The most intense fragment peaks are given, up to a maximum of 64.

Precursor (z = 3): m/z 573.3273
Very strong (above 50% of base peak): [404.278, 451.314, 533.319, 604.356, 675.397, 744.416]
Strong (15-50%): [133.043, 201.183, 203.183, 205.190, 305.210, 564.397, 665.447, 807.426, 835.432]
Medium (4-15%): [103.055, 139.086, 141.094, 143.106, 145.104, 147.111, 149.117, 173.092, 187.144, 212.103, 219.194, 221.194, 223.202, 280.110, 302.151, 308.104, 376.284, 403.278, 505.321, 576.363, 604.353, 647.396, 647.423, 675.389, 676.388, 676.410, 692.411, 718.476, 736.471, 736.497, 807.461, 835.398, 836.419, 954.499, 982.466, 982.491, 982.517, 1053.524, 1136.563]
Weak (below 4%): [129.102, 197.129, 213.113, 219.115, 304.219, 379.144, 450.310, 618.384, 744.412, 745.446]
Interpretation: (itraq8)-VEAAC(cam)FATIK(itraq8) (confidence 0.99)
Modifications: an iTRAQ 8-plex tag on the N-terminus, carbamidomethylation on C5 and an iTRAQ 8-plex tag on K10; Intensity explained: 58%; Bond coverage: 8 of 9; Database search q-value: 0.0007
Matched peaks: C(cam) immonium at 133.043, int. AT at 173.092, int. C(cam)F-CO at 280.110, whole tag at 305.210, int. C(cam)F at 308.104, a1 at 376.284, b1 at 404.278, y1 at 451.314, a2 at 505.321, b2 at 533.319, y2 at 564.397, a3 at 576.363, b3 at 604.356, a4 at 647.396, y3 at 665.447, b4 at 675.397, y4-H2O at 718.476, a6 at 954.499, b6 at 982.491, b7 at 1053.524, b8-H2O at 1136.563

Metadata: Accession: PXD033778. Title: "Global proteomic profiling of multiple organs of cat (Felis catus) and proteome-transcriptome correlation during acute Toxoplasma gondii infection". The sample originates from Felis catus. Conditions of this sample: time: 7 days post-infection. Proteins were digested with trypsin. These spectra were measured on TripleTOF 5600.